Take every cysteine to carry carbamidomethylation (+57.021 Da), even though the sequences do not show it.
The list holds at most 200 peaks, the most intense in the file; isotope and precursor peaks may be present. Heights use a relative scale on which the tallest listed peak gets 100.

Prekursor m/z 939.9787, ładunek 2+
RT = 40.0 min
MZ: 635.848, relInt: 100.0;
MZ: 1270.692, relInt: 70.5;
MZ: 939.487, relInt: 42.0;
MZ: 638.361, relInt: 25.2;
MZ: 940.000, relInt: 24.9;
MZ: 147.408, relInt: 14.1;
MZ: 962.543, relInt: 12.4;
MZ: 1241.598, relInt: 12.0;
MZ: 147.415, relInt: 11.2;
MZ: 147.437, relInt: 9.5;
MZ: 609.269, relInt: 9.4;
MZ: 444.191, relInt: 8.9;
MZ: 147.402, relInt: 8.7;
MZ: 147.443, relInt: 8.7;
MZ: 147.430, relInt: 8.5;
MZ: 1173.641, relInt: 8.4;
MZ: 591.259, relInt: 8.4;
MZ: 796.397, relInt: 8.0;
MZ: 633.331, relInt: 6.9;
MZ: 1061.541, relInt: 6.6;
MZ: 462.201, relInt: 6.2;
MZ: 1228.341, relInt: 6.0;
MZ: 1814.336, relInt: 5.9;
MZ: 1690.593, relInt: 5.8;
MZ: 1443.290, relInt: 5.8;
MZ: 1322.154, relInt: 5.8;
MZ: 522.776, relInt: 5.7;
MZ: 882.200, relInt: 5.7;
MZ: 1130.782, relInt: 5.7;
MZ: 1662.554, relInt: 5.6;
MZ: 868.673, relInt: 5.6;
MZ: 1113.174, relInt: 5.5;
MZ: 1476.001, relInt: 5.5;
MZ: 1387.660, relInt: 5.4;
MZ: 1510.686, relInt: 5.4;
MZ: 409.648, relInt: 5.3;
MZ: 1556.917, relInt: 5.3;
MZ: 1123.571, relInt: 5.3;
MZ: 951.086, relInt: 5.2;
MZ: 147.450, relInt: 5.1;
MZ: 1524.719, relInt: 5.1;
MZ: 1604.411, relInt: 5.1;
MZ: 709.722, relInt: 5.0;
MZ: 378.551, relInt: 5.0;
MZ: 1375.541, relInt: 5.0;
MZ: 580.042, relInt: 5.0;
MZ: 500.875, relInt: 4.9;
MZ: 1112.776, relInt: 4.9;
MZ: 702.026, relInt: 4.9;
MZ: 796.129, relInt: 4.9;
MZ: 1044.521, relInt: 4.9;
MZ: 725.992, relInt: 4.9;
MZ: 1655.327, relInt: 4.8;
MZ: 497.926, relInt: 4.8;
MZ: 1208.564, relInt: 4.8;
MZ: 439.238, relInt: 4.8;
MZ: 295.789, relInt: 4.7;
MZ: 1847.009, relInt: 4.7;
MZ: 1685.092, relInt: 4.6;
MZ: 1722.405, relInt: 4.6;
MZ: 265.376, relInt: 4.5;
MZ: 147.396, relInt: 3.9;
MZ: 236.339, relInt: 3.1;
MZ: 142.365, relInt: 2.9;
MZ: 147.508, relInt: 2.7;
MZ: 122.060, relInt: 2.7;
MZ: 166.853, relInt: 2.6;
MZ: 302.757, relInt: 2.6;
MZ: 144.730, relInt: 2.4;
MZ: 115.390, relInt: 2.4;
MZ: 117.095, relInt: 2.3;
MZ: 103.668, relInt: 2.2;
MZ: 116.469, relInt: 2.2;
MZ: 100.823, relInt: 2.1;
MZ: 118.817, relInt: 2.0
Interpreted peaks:
638.361 → y6
962.543 → y9
1173.641 → y11
1270.692 → y12
635.848 → y12++
462.201 → b4
609.269 → b5
1241.598 → b11
444.191 → b4-H2O
591.259 → b5-H2O
633.331 → PPNPNL internal
Peptide: SCTLFPPNPNLPPPATR
Certainty: 0.90
Chemical formula: C84H131N23O24S | Monoisotopic mass: 1877.9458 Da | Mass error: -1.6 ppm | Bonds covered: 5 of 16

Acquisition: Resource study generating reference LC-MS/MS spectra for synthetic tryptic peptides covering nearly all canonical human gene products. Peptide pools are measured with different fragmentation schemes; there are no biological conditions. The sample: run type: standard. Precursors were fragmented using HCD. The sample consists of synthetic peptides.